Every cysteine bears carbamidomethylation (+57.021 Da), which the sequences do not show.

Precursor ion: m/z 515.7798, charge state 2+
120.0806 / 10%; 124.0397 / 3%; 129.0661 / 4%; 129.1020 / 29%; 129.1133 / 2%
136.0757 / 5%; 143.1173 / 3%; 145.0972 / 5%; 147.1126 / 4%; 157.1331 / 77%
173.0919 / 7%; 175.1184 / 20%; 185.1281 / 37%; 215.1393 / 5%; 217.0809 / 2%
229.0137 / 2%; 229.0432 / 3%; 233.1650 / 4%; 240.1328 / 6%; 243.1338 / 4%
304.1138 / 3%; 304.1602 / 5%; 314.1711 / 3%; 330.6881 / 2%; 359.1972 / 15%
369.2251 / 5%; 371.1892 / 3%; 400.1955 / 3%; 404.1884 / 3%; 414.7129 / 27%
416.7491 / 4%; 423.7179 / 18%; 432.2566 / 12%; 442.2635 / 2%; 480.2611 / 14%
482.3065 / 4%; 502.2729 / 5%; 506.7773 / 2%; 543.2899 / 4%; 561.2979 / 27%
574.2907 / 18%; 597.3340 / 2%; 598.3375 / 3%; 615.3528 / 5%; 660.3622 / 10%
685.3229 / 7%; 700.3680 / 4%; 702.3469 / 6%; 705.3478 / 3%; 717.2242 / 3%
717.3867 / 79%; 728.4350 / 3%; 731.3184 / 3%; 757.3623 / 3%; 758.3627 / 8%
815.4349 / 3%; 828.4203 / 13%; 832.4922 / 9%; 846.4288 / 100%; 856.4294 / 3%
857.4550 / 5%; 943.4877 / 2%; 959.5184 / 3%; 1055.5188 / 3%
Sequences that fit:
1. ALEGVEKER: secure, 99%
Modified residues: none
Precursor mass error: -0.4 ppm
Intensity explained: 71%
Bond coverage: 8 of 8
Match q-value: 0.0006
From protein: Microtubule-associated protein RP/EB family member 2 (MAPRE2, Q15555)
Neutral mass: 1029.545 Da
Termini: one end was not made by the enzyme
Peak assignments: 846.4288 = y7 | 717.3867 = y6 | 157.1331 = a2 | 185.1281 = b2 | 414.7129 = y7-H2O++ | 561.2979 = y4 | 175.1184 = y1 | 423.7179 = y7++ | 359.1972 = y6++ | 480.2611 = y8++ | 828.4203 = y7-H2O | 432.2566 = y3 | 660.3622 = y5 | 304.1602 = y2 | 215.1393 = internal LE-CO | 243.1338 = internal LE | 543.2899 = y4-H2O | 700.3680 = y6-NH3 | 371.1892 = b4 | 959.5184 = y8 | 314.1711 = b3 | 856.4294 = b8 | 506.7773 = precursor-H2O++ | 129.1133 = immonium R | 330.6881 = y5++

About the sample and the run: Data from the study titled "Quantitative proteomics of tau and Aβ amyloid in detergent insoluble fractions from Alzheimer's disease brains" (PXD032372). The sample was obtained from Homo sapiens. Experimental condition: material: frontal cortex; clinical group: Alzheimer's disease. Enzymatic digestion was performed using trypsin. Spectra were acquired by HCD fragmentation; the instrument was Orbitrap Eclipse.